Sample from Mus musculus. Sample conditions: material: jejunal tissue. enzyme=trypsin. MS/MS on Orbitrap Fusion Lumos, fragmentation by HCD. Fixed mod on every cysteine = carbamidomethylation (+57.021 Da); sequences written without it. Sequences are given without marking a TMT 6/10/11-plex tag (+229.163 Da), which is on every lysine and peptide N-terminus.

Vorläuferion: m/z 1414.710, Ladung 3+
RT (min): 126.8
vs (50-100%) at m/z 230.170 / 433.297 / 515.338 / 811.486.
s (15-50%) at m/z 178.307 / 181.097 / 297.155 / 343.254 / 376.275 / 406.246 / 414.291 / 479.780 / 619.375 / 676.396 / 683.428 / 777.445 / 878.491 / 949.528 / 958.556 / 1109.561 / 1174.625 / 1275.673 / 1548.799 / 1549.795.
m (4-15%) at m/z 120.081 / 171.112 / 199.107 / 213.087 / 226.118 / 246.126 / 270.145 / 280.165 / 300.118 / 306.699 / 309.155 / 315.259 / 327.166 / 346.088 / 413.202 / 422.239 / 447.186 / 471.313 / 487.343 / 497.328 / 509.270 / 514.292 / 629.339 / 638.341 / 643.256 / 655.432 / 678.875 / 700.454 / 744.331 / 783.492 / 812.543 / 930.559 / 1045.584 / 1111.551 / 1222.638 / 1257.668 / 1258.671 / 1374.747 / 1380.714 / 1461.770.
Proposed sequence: LATPAQFSETVSAVCLPTVDDDFPAGTLCATTGWGK, 99%
Modifications: only the fixed ones
Theoretical neutral mass: 4241.1066 Da
Share of listed intensity explained: 80%
Bonds covered: 22 of 35
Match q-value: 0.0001
Species: Mus musculus
Precursor neutral mass: 4241.108 Da
Matched peaks: immonium F (120.081), internal-AV (171.112), internal-TP-H2O (181.097), internal-TP (199.107), internal-PAG (226.118), tag ion (230.170), internal-ATP (270.145), internal-PAQ (297.155), a1 (315.259), internal-PAGT (327.166), b1 (343.254), internal-DDD (346.088), y1 (376.275), internal-PTVD (413.202), b2 (414.291), y2 (433.297), a3 (487.343), b3-H2O (497.328), b3 (515.338), y3 (619.375), internal-PTVDDD (643.256), a5 (655.432), y4 (676.396), b5 (683.428), y5 (777.445), a6 (783.492), b6 (811.486), y6 (878.491), a7 (930.559), y7 (949.528), b7 (958.556), b8 (1045.584), y8 (1109.561), b9 (1174.625), y9 (1222.638), b10-H2O (1257.668), b10-H2O 13C (1258.671), b10 (1275.673), b11 (1374.747), y11 (1380.714), b12 (1461.770), y13 (1548.799), y13 13C (1549.795)